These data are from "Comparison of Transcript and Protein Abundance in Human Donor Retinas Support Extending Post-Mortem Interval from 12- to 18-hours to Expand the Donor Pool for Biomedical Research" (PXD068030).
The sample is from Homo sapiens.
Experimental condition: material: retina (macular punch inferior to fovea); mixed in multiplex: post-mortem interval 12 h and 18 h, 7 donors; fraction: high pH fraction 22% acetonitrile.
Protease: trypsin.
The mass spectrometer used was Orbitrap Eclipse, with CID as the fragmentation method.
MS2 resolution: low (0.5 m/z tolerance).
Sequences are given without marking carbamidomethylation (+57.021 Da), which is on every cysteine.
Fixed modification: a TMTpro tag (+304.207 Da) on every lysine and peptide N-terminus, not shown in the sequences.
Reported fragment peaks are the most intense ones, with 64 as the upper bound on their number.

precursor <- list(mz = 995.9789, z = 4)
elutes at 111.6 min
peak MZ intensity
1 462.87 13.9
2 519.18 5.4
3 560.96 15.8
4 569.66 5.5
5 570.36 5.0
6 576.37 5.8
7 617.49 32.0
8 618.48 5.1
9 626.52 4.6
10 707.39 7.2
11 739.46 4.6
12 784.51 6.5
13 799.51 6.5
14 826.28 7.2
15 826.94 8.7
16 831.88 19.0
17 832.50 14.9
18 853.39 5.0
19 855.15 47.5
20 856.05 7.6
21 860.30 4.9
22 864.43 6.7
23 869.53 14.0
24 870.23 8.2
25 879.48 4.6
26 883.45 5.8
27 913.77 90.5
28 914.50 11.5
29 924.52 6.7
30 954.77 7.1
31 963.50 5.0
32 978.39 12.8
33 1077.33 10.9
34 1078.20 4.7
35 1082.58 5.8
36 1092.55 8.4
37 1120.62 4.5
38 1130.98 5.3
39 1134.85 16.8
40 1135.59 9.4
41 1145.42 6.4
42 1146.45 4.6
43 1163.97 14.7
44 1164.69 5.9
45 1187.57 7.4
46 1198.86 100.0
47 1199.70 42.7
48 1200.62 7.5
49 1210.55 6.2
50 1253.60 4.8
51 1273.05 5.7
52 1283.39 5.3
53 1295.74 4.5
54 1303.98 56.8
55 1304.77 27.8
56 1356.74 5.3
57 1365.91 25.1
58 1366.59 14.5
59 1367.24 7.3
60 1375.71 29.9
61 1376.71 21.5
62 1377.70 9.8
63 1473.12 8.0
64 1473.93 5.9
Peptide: EAAYNAITLPEEFHDFDQPLPDLDDIDVAQQF
Certainty: 90%
Could also be: none
Mods: only the fixed ones | Calculated mass: 3979.8964 Da | Precursor error: -2.5 ppm | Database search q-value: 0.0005 | Species: Homo sapiens | Measured neutral mass: 3979.886 Da | Termini: one end was not made by the enzyme | Order not fixed by the main ion series: E1-A3, I7-L9, P10-F16, P19-L20, P21-I26, D27-F32
Peak labels:
- b6++, 462.87
- b3, 576.37
- y6, 707.39
- b4, 739.46
- b5, 853.39
- b6, 924.52
- b16++, 1077.33
- b8-H2O, 1120.62
- b17++, 1134.85
- b18++, 1198.86
- b20++, 1303.98
- y23++, 1365.91
- y12, 1375.71
- y12 13C, 1376.71